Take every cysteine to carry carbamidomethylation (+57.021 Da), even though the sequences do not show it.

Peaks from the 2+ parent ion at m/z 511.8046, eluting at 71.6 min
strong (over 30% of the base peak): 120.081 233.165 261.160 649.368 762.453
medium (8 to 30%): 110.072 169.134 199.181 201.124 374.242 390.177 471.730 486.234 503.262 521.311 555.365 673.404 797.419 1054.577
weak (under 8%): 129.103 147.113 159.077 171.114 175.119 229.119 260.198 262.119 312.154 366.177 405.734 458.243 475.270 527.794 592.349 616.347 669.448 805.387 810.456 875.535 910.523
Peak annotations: y_1 at 147.11, y_2 at 260.20, y_4 at 521.31, y_5 at 592.35, y_7 at 762.45, y_8 at 875.54, b_2 at 261.16, b_3 at 374.24, b_6 at 649.37, y_1-H2O at 129.10, a_2 at 233.17, internal IG at 171.11, internal FN at 262.12, internal GAFN at 390.18, immonium F at 120.08
Possible sequences: {"FLIGAFNIK": "99%"}
Elemental formula: C51H79N11O11; Share of listed intensity explained: 68%; Cleavages seen: 8 of 8; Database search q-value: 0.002; Termini: one end was not made by the enzyme; Residues whose order the peaks leave open: none

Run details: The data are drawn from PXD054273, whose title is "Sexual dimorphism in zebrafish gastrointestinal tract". The sample under study is from Danio rerio. Conditions of this sample: material: gastrointestinal tract. Protein digestion was performed with trypsin. Acquired on Q Exactive HF with HCD.